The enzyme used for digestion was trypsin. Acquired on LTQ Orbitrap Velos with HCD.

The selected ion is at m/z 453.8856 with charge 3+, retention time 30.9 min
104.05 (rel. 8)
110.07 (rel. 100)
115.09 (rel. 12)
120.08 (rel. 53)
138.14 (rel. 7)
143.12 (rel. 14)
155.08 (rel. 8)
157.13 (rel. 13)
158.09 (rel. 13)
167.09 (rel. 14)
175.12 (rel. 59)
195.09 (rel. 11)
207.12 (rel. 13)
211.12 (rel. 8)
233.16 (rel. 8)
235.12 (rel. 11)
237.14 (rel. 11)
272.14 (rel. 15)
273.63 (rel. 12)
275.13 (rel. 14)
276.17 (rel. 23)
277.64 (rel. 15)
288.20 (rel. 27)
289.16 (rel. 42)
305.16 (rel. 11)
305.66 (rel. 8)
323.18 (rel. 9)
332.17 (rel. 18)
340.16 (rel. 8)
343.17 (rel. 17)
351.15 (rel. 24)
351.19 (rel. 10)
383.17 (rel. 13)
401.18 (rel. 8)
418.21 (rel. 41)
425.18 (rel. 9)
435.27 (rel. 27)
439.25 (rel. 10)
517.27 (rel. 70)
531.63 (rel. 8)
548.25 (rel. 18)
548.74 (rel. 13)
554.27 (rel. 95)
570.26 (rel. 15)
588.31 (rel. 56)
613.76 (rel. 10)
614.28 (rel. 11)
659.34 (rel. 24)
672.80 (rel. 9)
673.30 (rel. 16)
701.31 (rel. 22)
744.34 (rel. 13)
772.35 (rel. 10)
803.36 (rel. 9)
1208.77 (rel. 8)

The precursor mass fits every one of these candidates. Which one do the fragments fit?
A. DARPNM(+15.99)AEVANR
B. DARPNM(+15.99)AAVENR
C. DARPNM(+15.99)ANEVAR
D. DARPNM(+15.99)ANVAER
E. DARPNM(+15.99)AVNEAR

B
A count of matched b and y ions gives 10 for A, 12 for B, 9 for C, 9 for D and 9 for E.

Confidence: secure, 99%
Fragment annotation: immonium M 104.05 | y(1)-NH3 158.09 | y(1) 175.12 | y(2)-NH3 272.14 | b(5)(2+) 277.64 | y(2) 289.16 | b(3) 343.17 | b(6)(2+) 351.15 | y(3)-NH3 401.18 | y(3) 418.21 | y(4) 517.27 | b(5) 554.27 | y(5) 588.31 | y(6) 659.34 | a(6) 673.30 | b(6) 701.31 | a(7) 744.34 | b(7) 772.35